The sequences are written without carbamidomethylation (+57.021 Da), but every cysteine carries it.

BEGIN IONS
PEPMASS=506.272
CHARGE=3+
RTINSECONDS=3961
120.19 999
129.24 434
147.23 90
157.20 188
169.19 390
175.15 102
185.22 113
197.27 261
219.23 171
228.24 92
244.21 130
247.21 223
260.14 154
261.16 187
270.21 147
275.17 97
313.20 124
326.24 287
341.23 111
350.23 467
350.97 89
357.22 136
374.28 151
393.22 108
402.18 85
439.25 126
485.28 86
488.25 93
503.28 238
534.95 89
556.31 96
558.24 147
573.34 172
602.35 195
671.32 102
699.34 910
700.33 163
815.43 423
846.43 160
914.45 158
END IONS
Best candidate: GVIAGDSAFPVELNK
P(correct): 99%
Alternative assignments: none in contention
Modifications: none
Molecular formula: C68H109N17O22
Cleavages seen: 10 of 14
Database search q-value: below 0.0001
Organism: Salmonella phage
Residues the ladder does not order: G1-V2, G5-A8
Interpreted peaks: 120.19 Imm-F, 699.34 y6, 350.23 y6++, 129.24 a2 or y1-H2O, 503.28 y4, 602.35 y5, 157.20 b2, 261.16 y2, 700.33 y6 isotope, 846.43 y7, 374.28 y3, 270.21 b3, 357.22 y3-NH3, 313.20 a4, 341.23 b4, 671.32 b8, 147.23 y1, 485.28 y4-H2O or a6

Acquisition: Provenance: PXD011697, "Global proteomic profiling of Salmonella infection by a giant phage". The sample analysed here came from Salmonella phage SPN3US. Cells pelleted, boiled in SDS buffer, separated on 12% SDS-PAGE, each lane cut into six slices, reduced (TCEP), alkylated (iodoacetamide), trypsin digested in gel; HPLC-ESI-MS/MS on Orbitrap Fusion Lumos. Conditions of this sample: material: cells; medium: M9CA medium with glucose. Protein digestion was performed with trypsin. Instrument for these spectra: Orbitrap Fusion Lumos. Fragment m/z values are accurate only to about 0.5.